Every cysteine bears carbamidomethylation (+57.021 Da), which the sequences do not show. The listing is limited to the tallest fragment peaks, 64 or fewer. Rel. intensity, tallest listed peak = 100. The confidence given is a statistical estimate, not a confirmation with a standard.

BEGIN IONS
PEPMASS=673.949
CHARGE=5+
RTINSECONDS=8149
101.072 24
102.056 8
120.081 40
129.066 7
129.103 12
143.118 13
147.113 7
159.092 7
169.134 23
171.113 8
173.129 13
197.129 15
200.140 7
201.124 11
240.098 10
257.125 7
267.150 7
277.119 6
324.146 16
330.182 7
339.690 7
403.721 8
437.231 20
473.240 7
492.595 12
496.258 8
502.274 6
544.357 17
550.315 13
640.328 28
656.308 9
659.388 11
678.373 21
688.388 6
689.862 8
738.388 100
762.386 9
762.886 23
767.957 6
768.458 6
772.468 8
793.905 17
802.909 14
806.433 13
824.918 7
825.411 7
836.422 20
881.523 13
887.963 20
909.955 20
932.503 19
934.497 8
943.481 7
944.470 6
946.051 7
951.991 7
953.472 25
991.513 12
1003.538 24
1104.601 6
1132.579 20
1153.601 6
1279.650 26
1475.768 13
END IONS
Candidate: WHLLQQQGLSGSQQGLEPVFEACLDQLRK (very strong, 98%)
Calculated monoisotopic mass: 3364.6986 Da
Bonds covered: 22 of 28
Source protein: Keratin, type II cytoskeletal 78 (KRT78, Q8N1N4)
Location: 143-171
Neutral mass: 3364.709 Da
Residues the ladder does not order: W1-H2, S10-Q13, Q26-R28
Ions assigned: y1 (147.113), y4 (544.357), y5 (659.388), y6 (772.468), y7 (932.503), y8 (1003.538), y8(2+) (502.274), y9 (1132.579), y10 (1279.650), y10(2+) (640.328), y11(2+) (689.862), y12 (1475.768), y12(2+) (738.388), y12(3+) (492.595), y13(2+) (802.909), y15(2+) (887.963), y16(2+) (951.991), b2 (324.146), b3 (437.231), b4 (550.315), b5 (678.373), b5(2+) (339.690), b6 (806.433), b6(2+) (403.721), b7 (934.497), b8 (991.513), b8(2+) (496.258), b9 (1104.601), b15(2+) (824.918), y1-H2O (129.103), y3-NH3(2+) (200.140), y13-H2O(2+) (793.905), y16-NH3(2+) (943.481), int(GL-CO) (143.118), int(PV-CO) (169.134), int(GL) (171.113), int(LS-CO) (173.129), int(PV) (197.129), int(LS) (201.124), int(QQ) (257.125), int(FE) (277.119), int(EPVF) (473.240), Q immonium (101.072), E immonium (102.056), F immonium (120.081), W immonium (159.092)

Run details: Sample species: Homo sapiens. Experimental condition: material: stimulated saliva; extract: LysC and trypsin digest; method: nano-LC C18 reversed phase, Q Exactive HF, top12 DDA HCD. Digestion: trypsin. Fragmentation used: HCD.